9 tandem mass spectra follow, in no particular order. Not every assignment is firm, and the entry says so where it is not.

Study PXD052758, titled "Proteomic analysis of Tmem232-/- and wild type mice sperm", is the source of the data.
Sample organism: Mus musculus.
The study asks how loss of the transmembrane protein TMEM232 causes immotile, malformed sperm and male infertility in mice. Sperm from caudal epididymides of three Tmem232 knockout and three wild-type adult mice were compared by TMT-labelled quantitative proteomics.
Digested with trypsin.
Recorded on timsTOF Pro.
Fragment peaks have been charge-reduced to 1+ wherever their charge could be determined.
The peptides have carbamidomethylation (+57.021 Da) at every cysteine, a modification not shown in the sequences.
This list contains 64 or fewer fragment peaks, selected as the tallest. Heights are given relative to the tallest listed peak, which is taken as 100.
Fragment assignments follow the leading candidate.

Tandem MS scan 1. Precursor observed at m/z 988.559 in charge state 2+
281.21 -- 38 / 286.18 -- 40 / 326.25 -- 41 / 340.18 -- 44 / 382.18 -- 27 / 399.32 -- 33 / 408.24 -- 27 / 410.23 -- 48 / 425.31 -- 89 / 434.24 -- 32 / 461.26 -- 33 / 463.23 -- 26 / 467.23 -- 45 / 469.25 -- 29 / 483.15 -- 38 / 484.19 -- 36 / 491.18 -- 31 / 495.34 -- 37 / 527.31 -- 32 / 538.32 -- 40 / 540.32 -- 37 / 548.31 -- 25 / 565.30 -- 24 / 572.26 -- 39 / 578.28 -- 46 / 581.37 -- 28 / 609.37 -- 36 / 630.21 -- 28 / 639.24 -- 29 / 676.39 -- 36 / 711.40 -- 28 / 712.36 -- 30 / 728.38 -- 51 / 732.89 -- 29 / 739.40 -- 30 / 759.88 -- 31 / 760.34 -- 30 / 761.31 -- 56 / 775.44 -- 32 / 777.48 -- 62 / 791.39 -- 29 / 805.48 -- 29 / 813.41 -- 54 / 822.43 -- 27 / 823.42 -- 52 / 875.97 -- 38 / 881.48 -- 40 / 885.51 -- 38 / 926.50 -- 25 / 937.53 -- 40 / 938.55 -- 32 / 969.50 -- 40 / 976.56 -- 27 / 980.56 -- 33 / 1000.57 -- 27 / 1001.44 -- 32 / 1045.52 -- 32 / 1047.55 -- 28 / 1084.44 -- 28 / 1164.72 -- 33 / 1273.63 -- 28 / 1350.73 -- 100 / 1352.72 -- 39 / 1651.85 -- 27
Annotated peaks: {"565.30": "y4", "712.36": "y5", "813.41": "y6", "926.50": "y7", "1350.73": "y11", "732.89": "y12(2+)", "326.25": "b3", "425.31": "b4", "937.53": "b9", "609.37": "b6-NH3", "805.48": "b8-NH3", "538.32": "int PVDIL"}
Rank 1: IIVVSNPVDILTFVTW(diox)K (40%); or something else (60%)
Precursor neutral mass: 1975.103 Da

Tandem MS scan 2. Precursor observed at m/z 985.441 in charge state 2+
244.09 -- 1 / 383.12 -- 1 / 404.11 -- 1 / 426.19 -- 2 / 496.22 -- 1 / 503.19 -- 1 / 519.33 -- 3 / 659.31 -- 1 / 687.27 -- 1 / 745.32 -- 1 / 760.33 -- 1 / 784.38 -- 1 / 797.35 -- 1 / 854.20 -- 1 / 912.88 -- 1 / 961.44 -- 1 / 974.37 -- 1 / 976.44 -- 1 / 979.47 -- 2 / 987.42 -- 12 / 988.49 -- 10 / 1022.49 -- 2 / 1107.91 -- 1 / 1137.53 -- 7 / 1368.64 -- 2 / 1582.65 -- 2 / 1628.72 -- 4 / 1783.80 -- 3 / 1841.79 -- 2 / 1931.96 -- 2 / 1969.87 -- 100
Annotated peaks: {"519.33": "y4", "1022.49": "y8", "1137.53": "y9", "1783.80": "y15", "244.09": "b3", "503.19": "b5", "687.27": "b7-H2O", "976.44": "p-H2O(2+)", "1969.87": "p"}
Rank 1: GEGVCTTQN(deam)SQQCMLKK (80%); or something else (20%)
Precursor neutral mass: 1968.867 Da

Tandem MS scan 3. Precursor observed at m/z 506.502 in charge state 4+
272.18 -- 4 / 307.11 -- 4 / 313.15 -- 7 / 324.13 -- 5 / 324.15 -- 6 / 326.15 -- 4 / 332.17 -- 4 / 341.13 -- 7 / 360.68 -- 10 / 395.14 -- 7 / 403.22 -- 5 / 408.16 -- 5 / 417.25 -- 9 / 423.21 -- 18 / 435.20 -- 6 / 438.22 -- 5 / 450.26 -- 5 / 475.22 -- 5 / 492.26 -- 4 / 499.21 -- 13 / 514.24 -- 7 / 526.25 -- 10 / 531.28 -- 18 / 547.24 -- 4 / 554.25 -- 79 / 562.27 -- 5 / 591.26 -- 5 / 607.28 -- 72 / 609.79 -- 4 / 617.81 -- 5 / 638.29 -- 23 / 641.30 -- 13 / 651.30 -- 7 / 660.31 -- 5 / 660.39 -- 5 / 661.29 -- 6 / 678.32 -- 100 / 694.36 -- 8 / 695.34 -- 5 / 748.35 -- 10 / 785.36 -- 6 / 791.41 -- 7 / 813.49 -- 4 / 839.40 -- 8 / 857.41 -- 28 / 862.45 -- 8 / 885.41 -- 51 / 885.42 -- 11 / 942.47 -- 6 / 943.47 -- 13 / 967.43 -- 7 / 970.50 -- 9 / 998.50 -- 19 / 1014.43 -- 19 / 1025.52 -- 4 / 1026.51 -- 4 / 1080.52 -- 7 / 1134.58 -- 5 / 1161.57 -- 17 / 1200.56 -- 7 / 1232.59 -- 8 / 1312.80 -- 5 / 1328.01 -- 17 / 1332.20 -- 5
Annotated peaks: {"492.26": "y4", "607.28": "y5", "678.32": "y6", "791.41": "y7", "862.45": "y8", "1025.52": "y9", "423.21": "b3", "554.25": "b4", "651.30": "b5", "326.15": "b5(2+)", "748.35": "b6", "885.41": "b7", "998.50": "b8", "1161.57": "b9", "1232.59": "b10", "660.31": "y6-H2O", "661.29": "y6-NH3", "857.41": "a7", "970.50": "a8", "332.17": "int PPH"}
Rank 1: RHEMPPHIYAIADT(-h2o)AYR (75%); or RHEMPPHIYAIAD(-h2o)TAYR (10%); or something else (15%)
The site of the modification is ambiguous.
Precursor neutral mass: 2021.979 Da

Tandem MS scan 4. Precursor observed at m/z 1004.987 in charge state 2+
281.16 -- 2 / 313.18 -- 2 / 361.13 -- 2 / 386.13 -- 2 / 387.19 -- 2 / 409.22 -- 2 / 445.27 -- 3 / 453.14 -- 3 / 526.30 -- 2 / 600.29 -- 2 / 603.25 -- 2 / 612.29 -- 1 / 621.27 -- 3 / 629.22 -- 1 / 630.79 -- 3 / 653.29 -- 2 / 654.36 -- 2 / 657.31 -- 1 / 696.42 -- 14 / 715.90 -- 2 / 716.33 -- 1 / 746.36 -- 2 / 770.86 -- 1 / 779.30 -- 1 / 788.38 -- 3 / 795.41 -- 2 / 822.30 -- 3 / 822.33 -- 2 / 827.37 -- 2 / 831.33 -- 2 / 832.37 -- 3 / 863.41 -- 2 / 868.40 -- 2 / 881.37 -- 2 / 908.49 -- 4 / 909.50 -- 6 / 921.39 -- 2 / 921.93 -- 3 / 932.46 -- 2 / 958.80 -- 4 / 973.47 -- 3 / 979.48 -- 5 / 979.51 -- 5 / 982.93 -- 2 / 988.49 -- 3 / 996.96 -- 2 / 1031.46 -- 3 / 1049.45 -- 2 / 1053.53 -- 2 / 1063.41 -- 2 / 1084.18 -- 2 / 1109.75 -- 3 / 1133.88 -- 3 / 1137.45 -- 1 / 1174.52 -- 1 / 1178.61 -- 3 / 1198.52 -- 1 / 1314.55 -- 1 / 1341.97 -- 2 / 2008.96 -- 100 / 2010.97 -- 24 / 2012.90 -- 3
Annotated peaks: {"696.42": "y6", "908.49": "y8", "979.51": "y9", "1178.61": "y11", "831.33": "b7", "1198.52": "b11"}
Rank 1: DFASCHLAQAPN(deam)HVVVSR (65%); or something else (35%)
Precursor neutral mass: 2007.959 Da

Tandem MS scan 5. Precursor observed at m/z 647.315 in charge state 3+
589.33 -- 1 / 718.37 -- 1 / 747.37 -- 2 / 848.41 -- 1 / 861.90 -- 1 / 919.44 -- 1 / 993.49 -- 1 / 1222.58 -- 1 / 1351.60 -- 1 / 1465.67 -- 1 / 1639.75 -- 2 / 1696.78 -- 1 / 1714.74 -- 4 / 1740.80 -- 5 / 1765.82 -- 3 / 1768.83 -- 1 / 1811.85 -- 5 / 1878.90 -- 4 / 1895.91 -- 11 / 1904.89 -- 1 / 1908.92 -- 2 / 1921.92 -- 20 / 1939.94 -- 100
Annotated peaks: {"589.33": "y5", "718.37": "y6", "919.44": "y8", "1639.75": "y14", "1740.80": "y15", "1811.85": "y16", "1222.58": "b11", "1351.60": "b12", "1765.82": "b16", "861.90": "y15-H2O(2+)", "1939.94": "p"}
Rank 1: KATLQAEQLSNELATER, carrying a calcium ion in place of two protons (+37.947 Da) at an undetermined site (40%); or something else (60%)
Precursor neutral mass: 1938.923 Da

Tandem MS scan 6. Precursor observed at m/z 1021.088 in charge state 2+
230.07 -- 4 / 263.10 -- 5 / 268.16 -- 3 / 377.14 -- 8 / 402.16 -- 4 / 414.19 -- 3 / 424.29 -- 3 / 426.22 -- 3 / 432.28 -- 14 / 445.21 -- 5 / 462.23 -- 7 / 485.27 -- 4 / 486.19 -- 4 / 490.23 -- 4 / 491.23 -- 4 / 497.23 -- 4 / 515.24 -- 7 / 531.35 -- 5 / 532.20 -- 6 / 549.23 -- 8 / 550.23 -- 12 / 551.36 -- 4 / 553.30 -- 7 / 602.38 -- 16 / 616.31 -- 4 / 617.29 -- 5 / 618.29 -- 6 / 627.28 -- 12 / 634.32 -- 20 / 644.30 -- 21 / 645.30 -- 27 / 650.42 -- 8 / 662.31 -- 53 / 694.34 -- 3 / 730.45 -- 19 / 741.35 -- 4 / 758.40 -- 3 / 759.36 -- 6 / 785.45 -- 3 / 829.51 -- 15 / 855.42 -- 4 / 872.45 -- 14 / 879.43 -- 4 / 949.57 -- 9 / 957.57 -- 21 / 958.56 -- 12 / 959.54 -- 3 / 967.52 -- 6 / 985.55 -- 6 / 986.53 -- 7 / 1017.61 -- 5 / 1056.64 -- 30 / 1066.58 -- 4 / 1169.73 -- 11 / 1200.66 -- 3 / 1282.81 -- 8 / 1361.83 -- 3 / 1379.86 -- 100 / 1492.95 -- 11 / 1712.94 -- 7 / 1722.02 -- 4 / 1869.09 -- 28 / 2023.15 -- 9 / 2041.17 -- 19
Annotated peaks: {"432.28": "y4", "531.35": "y5", "602.38": "y6", "730.45": "y7", "829.51": "y8", "957.57": "y9", "1056.64": "y10", "1169.73": "y11", "1282.81": "y12", "1379.86": "y13", "1492.95": "y14", "1722.02": "y16", "1869.09": "y17", "549.23": "b5", "662.31": "b6", "759.36": "b7", "872.45": "b8", "985.55": "b9", "1361.83": "y13-H2O", "532.20": "b5-NH3", "644.30": "b6-H2O", "645.30": "b6-NH3", "741.35": "b7-H2O", "855.42": "b8-NH3", "967.52": "b9-H2O", "1066.58": "b10-H2O", "634.32": "a6", "2041.17": "p", "263.10": "int FN(deam)", "490.23": "int FN(deam)NL", "551.36": "int PLLVQ", "650.42": "int PLLVQV"}
Rank 1: ATFN(deam)NLPLLVQVQAVSVVK (80%); or ATFNN(deam)LPLLVQVQAVSVVK (15%)
The site of the modification is ambiguous.
Precursor neutral mass: 2040.161 Da

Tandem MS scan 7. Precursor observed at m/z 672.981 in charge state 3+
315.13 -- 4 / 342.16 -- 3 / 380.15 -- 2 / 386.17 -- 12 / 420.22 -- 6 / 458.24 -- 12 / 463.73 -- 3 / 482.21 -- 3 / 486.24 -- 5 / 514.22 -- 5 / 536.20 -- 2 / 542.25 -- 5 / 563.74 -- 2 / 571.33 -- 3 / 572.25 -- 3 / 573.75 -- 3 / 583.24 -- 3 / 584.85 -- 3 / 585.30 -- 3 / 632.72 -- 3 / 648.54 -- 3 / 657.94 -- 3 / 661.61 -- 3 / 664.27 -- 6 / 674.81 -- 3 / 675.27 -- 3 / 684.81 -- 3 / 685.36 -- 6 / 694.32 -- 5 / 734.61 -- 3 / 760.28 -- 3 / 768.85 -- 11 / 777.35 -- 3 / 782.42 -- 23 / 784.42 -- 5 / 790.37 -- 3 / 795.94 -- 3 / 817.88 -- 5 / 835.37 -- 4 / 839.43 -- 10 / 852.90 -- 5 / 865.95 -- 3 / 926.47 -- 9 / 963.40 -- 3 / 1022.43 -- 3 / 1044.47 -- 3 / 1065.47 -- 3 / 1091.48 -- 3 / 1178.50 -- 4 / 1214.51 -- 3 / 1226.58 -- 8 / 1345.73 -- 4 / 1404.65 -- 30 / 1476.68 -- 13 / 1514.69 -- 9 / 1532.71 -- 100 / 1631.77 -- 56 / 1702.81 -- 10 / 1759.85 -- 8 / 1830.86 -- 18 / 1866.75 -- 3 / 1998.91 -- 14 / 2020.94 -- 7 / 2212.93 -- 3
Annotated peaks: -
Rank 1: no confident match
Precursor neutral mass: 2015.921 Da

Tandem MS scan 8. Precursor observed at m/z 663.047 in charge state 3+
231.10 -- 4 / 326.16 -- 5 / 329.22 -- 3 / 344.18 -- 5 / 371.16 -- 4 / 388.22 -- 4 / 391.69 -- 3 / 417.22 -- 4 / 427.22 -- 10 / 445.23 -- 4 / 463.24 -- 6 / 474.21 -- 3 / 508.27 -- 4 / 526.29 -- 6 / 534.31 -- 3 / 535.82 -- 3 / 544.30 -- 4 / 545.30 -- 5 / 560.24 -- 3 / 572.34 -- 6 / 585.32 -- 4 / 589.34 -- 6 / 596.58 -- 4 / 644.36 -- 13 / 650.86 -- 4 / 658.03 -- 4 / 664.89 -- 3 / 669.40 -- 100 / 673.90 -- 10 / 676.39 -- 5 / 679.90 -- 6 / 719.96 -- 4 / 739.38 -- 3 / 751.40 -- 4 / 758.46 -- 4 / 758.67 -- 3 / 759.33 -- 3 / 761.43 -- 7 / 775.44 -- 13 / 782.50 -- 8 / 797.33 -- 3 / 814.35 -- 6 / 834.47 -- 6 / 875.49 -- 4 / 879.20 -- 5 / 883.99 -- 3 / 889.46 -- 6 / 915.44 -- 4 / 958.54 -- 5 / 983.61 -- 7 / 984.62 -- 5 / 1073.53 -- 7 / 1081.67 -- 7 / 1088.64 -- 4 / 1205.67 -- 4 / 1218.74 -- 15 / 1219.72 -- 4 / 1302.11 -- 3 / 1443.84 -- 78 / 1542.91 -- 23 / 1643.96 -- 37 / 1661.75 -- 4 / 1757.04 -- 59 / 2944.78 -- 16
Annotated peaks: {"669.40": "y6", "1081.67": "y10", "1218.74": "y11", "673.90": "y12(2+)", "1443.84": "y13", "1542.91": "y14", "1643.96": "y15", "1757.04": "y16", "231.10": "b2", "344.18": "b3", "445.23": "b4", "544.30": "b5", "664.89": "y12-H2O(2+)", "427.22": "b4-H2O", "526.29": "b5-H2O", "751.40": "b7-H2O", "650.86": "b12-H2O(2+)"}
Rank 1: TELTVPQHVSLLPGQVIR (99%)
Molecular formula: C89H151N25O26; Precursor neutral mass: 1986.119 Da

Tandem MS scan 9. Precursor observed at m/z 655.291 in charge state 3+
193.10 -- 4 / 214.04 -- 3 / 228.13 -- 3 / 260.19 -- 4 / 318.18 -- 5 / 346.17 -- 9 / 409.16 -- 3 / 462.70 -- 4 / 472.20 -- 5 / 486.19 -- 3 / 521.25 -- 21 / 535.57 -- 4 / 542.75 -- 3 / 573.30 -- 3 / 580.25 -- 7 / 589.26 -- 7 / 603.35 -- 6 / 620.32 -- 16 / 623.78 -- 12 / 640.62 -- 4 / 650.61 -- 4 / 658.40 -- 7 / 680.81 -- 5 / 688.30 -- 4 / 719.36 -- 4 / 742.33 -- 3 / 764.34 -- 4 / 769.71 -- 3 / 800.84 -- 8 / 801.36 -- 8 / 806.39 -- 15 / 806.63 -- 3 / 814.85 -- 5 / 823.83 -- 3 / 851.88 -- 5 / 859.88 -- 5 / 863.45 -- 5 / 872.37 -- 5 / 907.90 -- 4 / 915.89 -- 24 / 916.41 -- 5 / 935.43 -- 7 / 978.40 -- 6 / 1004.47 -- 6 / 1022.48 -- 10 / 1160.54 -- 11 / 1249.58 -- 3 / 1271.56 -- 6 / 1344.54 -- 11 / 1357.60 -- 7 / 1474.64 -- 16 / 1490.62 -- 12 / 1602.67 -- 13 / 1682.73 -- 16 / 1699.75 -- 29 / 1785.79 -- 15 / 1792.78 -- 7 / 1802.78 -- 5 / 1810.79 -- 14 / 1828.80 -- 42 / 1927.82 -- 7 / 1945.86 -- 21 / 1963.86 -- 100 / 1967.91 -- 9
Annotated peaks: {"521.25": "y4", "620.32": "y5", "806.39": "y6", "1022.48": "y8", "623.78": "y10(2+)", "688.30": "y11(2+)", "800.84": "y13(2+)", "1699.75": "y14", "589.26": "b5", "1344.54": "b11", "1004.47": "y8-H2O", "1357.60": "y11-H2O", "1682.73": "y14-NH3", "462.70": "b8-H2O(2+)", "1963.86": "p"}
Rank 1: YTVQD(-h2o)ESHSEWVSCVR (45%); or YT(-h2o)VQDESHSEWVSCVR (25%); or something else (30%)
The site of the modification is ambiguous.
Precursor neutral mass: 1962.851 Da